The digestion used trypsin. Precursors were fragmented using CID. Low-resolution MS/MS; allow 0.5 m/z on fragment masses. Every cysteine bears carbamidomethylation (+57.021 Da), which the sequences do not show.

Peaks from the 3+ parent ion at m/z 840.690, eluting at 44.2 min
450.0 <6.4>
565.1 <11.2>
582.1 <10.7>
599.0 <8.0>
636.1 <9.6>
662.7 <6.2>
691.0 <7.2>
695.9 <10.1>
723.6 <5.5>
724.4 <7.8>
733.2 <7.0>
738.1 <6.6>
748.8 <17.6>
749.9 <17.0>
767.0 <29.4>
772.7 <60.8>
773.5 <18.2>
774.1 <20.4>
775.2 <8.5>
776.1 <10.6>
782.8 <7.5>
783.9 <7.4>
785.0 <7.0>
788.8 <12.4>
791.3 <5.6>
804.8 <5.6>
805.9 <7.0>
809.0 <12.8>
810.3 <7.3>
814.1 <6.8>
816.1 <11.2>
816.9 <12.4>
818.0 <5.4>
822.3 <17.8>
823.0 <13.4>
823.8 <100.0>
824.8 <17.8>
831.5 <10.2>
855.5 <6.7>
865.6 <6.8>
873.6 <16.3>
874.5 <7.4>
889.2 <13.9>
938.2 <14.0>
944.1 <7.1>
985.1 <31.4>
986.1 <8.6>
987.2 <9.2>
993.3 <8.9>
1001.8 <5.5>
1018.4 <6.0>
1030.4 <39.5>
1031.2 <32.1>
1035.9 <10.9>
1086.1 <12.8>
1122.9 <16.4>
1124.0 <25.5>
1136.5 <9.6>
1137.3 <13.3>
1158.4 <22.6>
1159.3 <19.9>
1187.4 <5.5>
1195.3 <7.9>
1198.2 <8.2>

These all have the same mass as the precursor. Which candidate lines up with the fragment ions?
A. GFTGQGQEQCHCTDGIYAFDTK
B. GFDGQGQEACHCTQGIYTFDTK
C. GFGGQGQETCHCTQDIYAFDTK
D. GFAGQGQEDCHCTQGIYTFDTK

Choose D, GFAGQGQEDCHCTQGIYTFDTK. For the b and y ions, the match counts are 6 for A, 10 for B, 7 for C and 14 for D.

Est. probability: 99%
Marked peaks: {"772.7": "y(20)+++", "774.1": "y(6)+", "775.2": "y(6)+ 13C", "788.8": "b(14)++", "816.1": "y(13)++", "938.2": "y(15)++", "1030.4": "y(17)++", "1122.9": "y(19)++", "1137.3": "b(20)++", "1158.4": "y(20)++", "1187.4": "b(11)+"}